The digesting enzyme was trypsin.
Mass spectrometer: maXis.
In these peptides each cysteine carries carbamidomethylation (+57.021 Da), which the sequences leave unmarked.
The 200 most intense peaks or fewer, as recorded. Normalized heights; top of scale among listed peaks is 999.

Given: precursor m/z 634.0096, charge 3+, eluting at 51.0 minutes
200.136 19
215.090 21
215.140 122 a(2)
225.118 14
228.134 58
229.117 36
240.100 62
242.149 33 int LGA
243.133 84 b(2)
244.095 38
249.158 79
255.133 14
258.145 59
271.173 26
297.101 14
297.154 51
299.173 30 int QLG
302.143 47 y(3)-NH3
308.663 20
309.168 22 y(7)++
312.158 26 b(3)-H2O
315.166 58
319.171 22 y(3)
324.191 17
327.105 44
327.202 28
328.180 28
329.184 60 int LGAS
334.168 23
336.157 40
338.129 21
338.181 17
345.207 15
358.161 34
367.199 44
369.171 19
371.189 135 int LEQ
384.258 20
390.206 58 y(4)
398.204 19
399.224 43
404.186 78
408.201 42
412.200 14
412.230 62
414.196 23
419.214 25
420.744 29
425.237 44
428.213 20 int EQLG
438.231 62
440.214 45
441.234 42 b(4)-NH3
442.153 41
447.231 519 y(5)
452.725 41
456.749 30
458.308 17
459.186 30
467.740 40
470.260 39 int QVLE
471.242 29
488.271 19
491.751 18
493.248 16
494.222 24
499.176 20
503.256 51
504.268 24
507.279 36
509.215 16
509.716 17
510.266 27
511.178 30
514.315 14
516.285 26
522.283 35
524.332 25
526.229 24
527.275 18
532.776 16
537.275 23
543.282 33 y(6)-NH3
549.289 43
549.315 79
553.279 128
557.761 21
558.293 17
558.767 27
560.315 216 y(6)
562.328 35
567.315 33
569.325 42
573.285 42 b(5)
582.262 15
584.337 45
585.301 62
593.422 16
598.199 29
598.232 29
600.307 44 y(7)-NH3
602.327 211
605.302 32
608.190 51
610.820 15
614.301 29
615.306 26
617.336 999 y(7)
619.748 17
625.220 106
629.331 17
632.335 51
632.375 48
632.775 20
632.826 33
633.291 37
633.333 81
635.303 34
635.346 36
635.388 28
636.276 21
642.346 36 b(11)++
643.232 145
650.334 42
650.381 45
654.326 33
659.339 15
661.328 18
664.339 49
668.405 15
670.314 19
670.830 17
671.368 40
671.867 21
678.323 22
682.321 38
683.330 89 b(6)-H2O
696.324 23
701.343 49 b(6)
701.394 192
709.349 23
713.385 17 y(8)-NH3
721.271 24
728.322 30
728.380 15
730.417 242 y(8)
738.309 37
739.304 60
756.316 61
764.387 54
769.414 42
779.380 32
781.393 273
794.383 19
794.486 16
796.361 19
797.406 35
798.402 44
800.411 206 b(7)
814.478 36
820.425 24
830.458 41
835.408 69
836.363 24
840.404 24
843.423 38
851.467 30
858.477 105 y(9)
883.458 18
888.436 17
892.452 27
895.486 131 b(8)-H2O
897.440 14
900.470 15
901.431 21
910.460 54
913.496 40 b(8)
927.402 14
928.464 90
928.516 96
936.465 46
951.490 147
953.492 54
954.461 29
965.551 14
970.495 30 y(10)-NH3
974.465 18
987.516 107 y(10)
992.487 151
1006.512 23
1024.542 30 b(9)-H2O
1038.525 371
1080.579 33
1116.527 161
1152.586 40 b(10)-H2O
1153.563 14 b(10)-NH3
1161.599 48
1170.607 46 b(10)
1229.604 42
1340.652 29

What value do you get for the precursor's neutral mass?
Result 1899.007 Da; calc: (m/z − 1.00728) × 3.

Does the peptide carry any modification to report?
None to report.

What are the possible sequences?
EISKDQVLEQLGLGASGR [99%]
Another precursor seems to contribute: NLSGLVEWYGK (2+), giving b(2) 228.13, b(3) 315.17, y(3) 367.20, y(4) 553.28, b(6) 584.34, y(5) 682.32, y(8) 951.49, y(9) 1038.53